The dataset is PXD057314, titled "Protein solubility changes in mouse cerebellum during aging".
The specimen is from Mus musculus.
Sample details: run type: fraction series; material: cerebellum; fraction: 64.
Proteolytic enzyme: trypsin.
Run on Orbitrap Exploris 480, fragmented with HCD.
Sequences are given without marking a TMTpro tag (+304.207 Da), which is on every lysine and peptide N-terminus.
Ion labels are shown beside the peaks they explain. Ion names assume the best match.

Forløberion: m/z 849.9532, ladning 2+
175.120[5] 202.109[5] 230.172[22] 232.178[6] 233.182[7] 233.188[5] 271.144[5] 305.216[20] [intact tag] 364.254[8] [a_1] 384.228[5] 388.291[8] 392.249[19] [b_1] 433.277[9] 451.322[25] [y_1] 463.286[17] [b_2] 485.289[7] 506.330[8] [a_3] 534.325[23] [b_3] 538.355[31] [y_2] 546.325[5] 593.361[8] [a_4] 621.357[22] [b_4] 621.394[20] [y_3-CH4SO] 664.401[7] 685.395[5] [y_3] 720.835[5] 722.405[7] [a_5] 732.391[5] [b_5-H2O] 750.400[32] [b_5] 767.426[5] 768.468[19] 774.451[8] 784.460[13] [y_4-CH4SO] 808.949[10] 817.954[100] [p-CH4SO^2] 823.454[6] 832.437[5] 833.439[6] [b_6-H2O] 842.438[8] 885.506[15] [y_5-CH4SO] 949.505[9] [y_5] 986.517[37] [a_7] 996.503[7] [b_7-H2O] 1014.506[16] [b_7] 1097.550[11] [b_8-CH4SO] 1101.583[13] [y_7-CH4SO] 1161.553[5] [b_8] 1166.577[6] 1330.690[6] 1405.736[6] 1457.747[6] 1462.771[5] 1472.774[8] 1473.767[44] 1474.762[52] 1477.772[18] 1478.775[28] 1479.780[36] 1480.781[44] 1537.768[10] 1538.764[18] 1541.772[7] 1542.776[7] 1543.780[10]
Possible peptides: {"SAASETYM(ox)SK": 0.99}
Backbone bonds with an ion: 8 of 9
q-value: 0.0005
Organism: Mus musculus
Order not fixed by the main ion series: T6-Y7